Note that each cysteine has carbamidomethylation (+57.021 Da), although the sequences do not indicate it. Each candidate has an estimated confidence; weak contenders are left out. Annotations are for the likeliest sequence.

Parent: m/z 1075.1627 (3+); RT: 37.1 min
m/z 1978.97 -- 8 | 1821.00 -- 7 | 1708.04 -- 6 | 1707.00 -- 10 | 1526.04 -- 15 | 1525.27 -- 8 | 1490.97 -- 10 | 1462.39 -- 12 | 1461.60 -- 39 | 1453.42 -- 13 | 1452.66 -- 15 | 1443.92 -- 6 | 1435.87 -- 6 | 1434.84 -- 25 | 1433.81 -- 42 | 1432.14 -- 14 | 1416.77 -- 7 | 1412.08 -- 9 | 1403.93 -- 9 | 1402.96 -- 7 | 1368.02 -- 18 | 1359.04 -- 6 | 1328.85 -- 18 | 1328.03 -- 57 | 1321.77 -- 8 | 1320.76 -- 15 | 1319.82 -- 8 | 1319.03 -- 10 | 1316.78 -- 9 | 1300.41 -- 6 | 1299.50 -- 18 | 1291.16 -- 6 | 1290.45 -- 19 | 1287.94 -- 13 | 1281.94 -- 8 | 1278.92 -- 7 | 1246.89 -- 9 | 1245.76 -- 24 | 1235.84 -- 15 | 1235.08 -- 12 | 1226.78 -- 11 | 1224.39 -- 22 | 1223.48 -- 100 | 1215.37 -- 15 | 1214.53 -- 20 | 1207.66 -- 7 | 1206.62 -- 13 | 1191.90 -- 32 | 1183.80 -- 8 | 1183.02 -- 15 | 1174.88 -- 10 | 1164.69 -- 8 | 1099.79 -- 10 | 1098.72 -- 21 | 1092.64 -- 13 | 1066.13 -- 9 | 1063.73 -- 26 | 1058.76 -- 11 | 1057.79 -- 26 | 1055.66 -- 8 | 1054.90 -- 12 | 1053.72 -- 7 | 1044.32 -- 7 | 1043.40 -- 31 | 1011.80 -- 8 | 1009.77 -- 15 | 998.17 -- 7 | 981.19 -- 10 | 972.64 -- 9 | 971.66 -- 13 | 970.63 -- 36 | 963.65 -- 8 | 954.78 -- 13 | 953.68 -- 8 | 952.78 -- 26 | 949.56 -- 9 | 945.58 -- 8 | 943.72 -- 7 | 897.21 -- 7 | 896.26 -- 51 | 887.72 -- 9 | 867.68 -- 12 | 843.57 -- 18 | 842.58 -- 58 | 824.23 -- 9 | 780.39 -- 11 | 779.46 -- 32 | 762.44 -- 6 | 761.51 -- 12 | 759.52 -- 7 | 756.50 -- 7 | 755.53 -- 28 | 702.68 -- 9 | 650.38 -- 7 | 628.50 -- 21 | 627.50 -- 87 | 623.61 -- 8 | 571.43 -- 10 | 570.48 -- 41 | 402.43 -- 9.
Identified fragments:
402.43: y3 +VQR
570.48: y5 +PA
627.50: y6 +G
755.53: y7 +Q
842.58: y8 +S
970.63: y9 +Q
1098.72: y10 +Q
1245.76: y11 +F
623.61: y11^2+
1316.78: y12 +A
1403.93: y13 +S
702.68: y13^2+
759.52: y14^2+ +N
824.23: y15^2+ +E
867.68: y16^2+ +S
896.26: y17^2+ +G
952.78: y18^2+ +L
1009.77: y19^2+ +N
1174.88: y22^2+ +SEN
1223.48: y23^2+ +P
1287.94: y24^2+ +E
1368.02: y25^2+ +C
650.38: b5
779.46: b6 +E
963.65: b8 +PS
1092.64: b9 +E
1206.62: b10 +N
1320.76: b11 +N
1433.81: b12 +L
1821.00: b16
954.78: b17^2+ +S
1978.97: b18 +A
1063.73: b19^2+ +F
1191.90: b21^2+ +QQ
1235.08: b22^2+ +S
1299.50: b23^2+ +Q
1328.03: b24^2+ +G
1412.08: b26^2+ +PA
1461.60: b27^2+ +V
1525.27: b28^2+ +Q
943.72: y18-18^2+
1057.79: y20-18^2+
1278.92: y24-18^2+
761.51: b6-18
1416.77: b12-17
981.19: b18-18^2+
1402.96: b26-18^2+
945.58: b8-18 or b17-18^2+
571.43: y5 M+1
628.50: y6 M+1
756.50: y7 M+1
780.39: b6 M+1
843.57: y8 M+1
971.66: y9 M+1
1099.79: y10 M+1
1207.66: b10 M+1
1246.89: y11 M+1
1321.77: b11 M+1
1434.84: b12 M+1
Leading candidate: TIFQCEPSENNLGSENSAFQQSQGPAVQR [very strong, 99%]
Formula: C134H207N41O50S; Error: +0.8 ppm; Bond coverage: 24 of 28; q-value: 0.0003; Residues the ladder does not order: T1-Q4, P25-A26

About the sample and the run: Experimental condition: run type: standard; material: synthetic tryptic peptide pool. Run on Orbitrap Fusion ETD, fragmented with CID. Expect fragment mass errors of up to 0.5 m/z. The peptides are synthetic standards.